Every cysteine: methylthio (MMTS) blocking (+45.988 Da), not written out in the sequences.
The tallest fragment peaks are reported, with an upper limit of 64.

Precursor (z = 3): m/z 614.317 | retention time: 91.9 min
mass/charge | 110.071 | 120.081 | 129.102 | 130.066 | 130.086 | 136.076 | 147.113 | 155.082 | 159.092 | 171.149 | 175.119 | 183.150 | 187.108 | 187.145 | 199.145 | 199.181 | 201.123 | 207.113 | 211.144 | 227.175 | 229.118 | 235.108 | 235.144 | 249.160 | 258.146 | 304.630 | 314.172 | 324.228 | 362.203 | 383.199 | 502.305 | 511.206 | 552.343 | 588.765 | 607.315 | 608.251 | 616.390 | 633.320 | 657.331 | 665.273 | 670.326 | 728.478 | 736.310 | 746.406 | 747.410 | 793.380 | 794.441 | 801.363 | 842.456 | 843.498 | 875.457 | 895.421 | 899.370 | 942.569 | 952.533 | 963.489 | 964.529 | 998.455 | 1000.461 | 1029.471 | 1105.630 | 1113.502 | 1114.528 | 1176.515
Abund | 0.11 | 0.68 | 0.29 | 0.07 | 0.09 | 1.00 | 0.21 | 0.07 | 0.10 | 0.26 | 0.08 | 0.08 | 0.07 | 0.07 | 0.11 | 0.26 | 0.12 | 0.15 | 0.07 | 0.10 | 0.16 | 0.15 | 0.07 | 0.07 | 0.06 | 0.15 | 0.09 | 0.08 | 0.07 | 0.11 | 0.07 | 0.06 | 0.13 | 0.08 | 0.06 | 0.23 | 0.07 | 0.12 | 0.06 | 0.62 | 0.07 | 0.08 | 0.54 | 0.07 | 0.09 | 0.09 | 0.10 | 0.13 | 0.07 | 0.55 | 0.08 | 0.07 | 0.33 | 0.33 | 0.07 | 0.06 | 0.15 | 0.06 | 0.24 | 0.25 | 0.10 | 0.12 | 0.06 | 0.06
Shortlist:
- KYPLLIDVYAGPCSQK, 0.99
Modified residues: only the fixed ones
Chemical formula: C84H133N19O23S2
Intensity explained: 61%
Cleavages seen: 10 of 15
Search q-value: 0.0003
Protein's organism: Rattus norvegicus
Precursor neutral mass: 1839.929 Da
Residues the ladder does not order: K1-L4, S14-Q15
Fragment ions:
  129.102 y1-H2O
  130.086 y1-NH3
  136.076 imm(Y)
  147.113 y1
  155.082 GP internal
  183.150 PL-CO internal
  199.181 LL-CO internal
  201.123 ID-CO internal
  207.113 YA-CO internal
  211.144 PL internal
  227.175 LL internal
  229.118 ID internal
  235.108 YA internal
  258.146 y2-NH3
  304.630 y5++
  324.228 PLL internal
  362.203 y3
  502.305 b4
  511.206 y4
  552.343 PLLID internal
  608.251 y5
  665.273 y6
  670.326 y12++
  728.478 b6
  736.310 y7
  843.498 b7
  899.370 y8
  942.569 b8
  998.455 y9
  1105.630 b9

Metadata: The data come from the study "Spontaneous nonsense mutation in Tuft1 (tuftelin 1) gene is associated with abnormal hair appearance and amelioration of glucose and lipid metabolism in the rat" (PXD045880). The sample was prepared from Rattus norvegicus. Conditions of this sample: strain: BXH6 recombinant inbred; material: liver; genotype: wild type. Digestion of the proteins employed trypsin. Fragmentation by HCD; spectra measured on Orbitrap Exploris 480.